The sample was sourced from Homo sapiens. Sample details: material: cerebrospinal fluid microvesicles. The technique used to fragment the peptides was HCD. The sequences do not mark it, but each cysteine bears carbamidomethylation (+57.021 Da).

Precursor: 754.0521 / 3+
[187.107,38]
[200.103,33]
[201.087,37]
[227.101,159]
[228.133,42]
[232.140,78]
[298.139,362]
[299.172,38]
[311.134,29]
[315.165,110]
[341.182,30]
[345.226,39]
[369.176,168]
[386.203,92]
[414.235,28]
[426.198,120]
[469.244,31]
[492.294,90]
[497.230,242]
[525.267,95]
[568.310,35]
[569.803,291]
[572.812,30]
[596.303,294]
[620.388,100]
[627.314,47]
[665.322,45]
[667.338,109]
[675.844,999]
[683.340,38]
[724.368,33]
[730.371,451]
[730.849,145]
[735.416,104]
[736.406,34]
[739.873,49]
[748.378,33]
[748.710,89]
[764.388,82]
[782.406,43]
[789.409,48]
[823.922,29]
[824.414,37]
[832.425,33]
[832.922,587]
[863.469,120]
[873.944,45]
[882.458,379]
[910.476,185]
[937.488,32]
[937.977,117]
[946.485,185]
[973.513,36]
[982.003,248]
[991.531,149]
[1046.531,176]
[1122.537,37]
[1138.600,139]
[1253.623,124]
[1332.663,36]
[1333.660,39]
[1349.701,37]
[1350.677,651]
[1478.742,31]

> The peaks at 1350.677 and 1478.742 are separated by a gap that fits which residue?
The two peaks differ by 128.065; this matches glutamine (Q), residue mass 128.059.

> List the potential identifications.
APEAQVSVQPN[+0.9840]FQQDKFLGR (99%)

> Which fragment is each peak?
187.107 -> internal-VS; 200.103 -> internal-AQ; 201.087 -> internal-EA; 227.101 -> internal-PE; 228.133 -> internal-QV; 232.140 -> y2; 298.139 -> b3; 299.172 -> internal-AQV; 315.165 -> internal-QVS; 341.182 -> a4; 345.226 -> y3; 369.176 -> b4; 386.203 -> internal-AQVS; 414.235 -> internal-QVSV; 426.198 -> internal-PEAQ; 492.294 -> y4; 497.230 -> b5; 525.267 -> internal-PEAQV; 568.310 -> a6; 569.803 -> y9^2+; 596.303 -> b6; 620.388 -> y5; 627.314 -> y10^2+; 665.322 -> b7-H2O; 667.338 -> y11-NH3^2+; 675.844 -> y11^2+; 683.340 -> b7; 730.371 -> y19^3+; 735.416 -> y6; 739.873 -> y12^2+; 748.378 -> parent-NH3^3+; 764.388 -> b8-H2O; 782.406 -> b8; 789.409 -> y13^2+; 823.922 -> y14-H2O^2+; 824.414 -> y14-NH3^2+; 832.922 -> y14^2+; 863.469 -> y7; 873.944 -> y15-NH3^2+; 882.458 -> y15^2+; 937.488 -> y16-H2O^2+; 937.977 -> y16-NH3^2+; 946.485 -> y16^2+; 973.513 -> y8-H2O; 982.003 -> y17^2+; 991.531 -> y8; 1046.531 -> y18^2+; 1122.537 -> b11; 1138.600 -> y9; 1253.623 -> y10; 1332.663 -> y11-H2O; 1333.660 -> y11-NH3; 1350.677 -> y11; 1478.742 -> y12